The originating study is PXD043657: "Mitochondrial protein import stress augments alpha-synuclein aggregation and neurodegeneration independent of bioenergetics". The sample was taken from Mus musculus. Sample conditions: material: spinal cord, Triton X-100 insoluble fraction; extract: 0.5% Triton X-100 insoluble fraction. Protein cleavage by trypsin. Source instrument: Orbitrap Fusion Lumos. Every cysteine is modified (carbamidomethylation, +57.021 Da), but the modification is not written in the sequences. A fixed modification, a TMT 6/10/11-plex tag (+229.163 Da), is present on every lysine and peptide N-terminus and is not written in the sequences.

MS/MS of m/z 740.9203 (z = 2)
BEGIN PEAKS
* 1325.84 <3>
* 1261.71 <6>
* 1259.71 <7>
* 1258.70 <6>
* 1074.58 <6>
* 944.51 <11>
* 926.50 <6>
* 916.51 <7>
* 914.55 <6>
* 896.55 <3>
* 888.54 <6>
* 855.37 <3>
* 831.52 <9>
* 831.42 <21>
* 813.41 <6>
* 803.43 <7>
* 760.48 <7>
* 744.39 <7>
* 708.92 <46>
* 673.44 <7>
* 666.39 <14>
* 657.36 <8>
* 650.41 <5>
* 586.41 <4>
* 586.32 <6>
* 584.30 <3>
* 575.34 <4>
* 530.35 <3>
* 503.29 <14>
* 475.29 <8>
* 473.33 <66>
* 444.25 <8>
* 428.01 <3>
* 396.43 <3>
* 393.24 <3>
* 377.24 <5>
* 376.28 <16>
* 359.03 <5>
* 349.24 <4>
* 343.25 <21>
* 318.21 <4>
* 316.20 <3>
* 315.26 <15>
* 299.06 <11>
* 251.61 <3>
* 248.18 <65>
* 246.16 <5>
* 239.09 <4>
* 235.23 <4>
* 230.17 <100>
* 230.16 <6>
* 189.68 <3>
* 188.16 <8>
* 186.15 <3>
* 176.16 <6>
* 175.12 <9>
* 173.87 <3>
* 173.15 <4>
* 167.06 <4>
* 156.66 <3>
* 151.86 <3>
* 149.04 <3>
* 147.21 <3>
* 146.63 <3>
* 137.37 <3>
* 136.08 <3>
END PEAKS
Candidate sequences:
* LCM(ox)ASSLPK (firm, 99%)
Modifications: oxidation on M3; Formula: C58[13C]8H115N13[15N]2O18S2; Monoisotopic mass: 1479.8195 Da; Precursor mass error: +4.4 ppm; Share of listed intensity explained: 57%; Backbone bonds with an ion: 8 of 8; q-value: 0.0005; Observed mass: 1479.826 Da
What each peak is: 376.28 -> y_1, 473.33 -> y_2, 586.41 -> y_3, 673.44 -> y_4, 760.48 -> y_5, 831.52 -> y_6, 343.25 -> b_1, 503.29 -> b_2, 914.55 -> y_7-CH4SO, 1074.58 -> y_8-CH4SO, 586.32 -> b_3-CH4SO, 657.36 -> b_4-CH4SO, 744.39 -> b_5-CH4SO, 831.42 -> b_6-CH4SO, 944.51 -> b_7-CH4SO, 315.26 -> a_1, 475.29 -> a_2, 708.92 -> prec-CH4SO(2+), 230.17 -> tag ion